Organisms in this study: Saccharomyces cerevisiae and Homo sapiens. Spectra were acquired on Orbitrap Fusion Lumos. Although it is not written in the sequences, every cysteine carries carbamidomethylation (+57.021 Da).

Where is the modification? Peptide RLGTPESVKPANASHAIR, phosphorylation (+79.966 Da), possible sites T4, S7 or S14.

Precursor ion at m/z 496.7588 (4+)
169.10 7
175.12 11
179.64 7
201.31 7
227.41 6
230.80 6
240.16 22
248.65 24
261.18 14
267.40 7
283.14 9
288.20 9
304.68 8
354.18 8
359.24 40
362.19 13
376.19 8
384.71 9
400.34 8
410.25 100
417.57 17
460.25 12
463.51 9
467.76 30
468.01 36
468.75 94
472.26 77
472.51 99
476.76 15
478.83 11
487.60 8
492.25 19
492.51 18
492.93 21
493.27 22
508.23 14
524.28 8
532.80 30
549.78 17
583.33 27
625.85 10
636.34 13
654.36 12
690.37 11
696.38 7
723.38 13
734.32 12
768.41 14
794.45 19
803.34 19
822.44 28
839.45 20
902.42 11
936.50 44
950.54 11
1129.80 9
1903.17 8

The modification lies on T4, hence RLGT[+79.9663]PESVKPANASHAIR. y12 3+ at 417.57, y14 3+ at 492.93 and b4 at 508.23 will fit T4 but will not fit S7. T4 accounts for y9 2+ at 468.75, y10 2+ at 532.80 and y9 at 936.50, which S14 cannot do.

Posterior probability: 0.99
Ion assignments: 175.12 = y1; 288.20 = y2; 359.24 = y3; 248.65 = y4 2+; 583.33 = y5; 654.36 = y6; 768.41 = y7; 384.71 = y7 2+; 839.45 = y8; 936.50 = y9; 468.75 = y9 2+; 532.80 = y10 2+; 625.85 = y12 2+; 417.57 = y12 3+; 690.37 = y13 2+; 492.93 = y14 3+; 508.23 = b4; 734.32 = b6; 376.19 = y7-NH3 2+; 460.25 = y9-NH3 2+; 410.25 = b4-H3PO4; 636.34 = b6-H3PO4; 723.38 = b7-H3PO4; 803.34 = b7-H2O; 362.19 = b7-H3PO4 2+; 822.44 = b8-H3PO4; 902.42 = b8-H2O; 950.54 = b9-H3PO4; 472.26 = p-H3PO4 4+; 492.25 = p-H2O 4+; 492.51 = p-NH3 4+; 169.10 = PA internal; 283.14 = PAN internal; 354.18 = PANA internal; 472.51 = p-H3PO4 4+ isotope; 493.27 = y14 3+ isotope